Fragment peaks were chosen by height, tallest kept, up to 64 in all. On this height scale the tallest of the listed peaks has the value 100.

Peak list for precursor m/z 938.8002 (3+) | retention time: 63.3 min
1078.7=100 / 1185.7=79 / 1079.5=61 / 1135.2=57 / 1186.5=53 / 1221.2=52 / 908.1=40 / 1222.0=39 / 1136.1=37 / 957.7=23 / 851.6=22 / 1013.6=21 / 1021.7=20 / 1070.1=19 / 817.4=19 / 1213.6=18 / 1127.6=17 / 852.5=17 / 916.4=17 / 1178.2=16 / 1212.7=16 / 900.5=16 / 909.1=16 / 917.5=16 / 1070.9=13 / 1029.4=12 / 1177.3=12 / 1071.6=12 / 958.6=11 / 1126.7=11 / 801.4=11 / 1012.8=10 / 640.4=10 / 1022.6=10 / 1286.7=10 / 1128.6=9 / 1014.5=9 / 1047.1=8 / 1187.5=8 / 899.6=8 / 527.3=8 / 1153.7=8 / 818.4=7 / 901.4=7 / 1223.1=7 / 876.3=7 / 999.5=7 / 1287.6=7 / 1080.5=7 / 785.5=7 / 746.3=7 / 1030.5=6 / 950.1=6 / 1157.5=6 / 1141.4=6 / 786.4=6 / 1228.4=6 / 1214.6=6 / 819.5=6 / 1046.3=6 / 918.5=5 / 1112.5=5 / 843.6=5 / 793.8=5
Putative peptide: LGAMATINQVIDQETAQLVAEEM(ox)GHK isolated at M+1 (confidence 90%)
Modifications: oxidation on M23
Elemental formula: C118H197N33O42S2
Calculated mass: 2812.3735 Da
Matched intensity: 48%
Backbone bonds with an ion: 14 of 25
Interpreted peaks:
746.3  y6
817.4  y7
916.4  y8
1029.4  y9
1157.5  y10
851.6  y15²⁺
908.1  y16²⁺
957.7  y17²⁺
1021.7  y18²⁺
1078.7  y19²⁺
1135.2  y20²⁺
1185.7  y21²⁺
1221.2  y22²⁺
1286.7  y23²⁺
900.5  b9
999.5  b10
1112.5  b11
527.3  b6-H2O
640.4  b7-H2O
818.4  y7 iso1
901.4  b9 iso1
1030.5  y9 iso1

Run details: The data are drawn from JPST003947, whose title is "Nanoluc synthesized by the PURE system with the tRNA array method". The sample: material: in vitro translated Nanoluc protein. The proteins had been digested by trypsin. The instrument was LTQ Orbitrap Velos, and the fragmentation method was CID. Fragment tolerance: 0.5 m/z.